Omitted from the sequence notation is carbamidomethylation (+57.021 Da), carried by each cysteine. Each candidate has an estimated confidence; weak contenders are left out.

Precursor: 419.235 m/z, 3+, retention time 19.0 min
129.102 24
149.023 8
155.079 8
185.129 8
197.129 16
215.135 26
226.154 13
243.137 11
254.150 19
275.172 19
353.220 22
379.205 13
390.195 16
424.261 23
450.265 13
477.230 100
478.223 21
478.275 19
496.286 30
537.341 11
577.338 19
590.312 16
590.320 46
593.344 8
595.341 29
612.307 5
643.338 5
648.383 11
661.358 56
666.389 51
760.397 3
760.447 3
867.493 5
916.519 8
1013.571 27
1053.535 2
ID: ELPGVVAISDKQ (confident)
Calculated monoisotopic mass: 1254.6820 Da
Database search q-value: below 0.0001
Observed mass: 1254.683 Da
Ion assignments: 185.13 (AI internal), 215.14 (a2), 243.14 (b2), 254.15 (PGV internal), 275.17 (y2), 353.22 (PGVV internal), 379.21 (b4-H2O), 390.20 (y3), 424.26 (PGVVA internal), 477.23 (y4), 478.28 (b5-H2O), 496.29 (b5), 537.34 (PGVVAI internal), 577.34 (b6-H2O), 590.31 (y5), 595.34 (b6), 643.34 (y6-H2O), 648.38 (b7-H2O), 661.36 (y6), 666.39 (b7), 916.52 (y9), 1013.57 (y10)

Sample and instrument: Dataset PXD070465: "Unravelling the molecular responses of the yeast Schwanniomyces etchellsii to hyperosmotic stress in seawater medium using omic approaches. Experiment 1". Sample details: organism: Schwanniomyces etchellsii; strain: CECT 11406; material: yeast cells. Digestion of the proteins employed trypsin. The spectra were recorded on TripleTOF 6600+.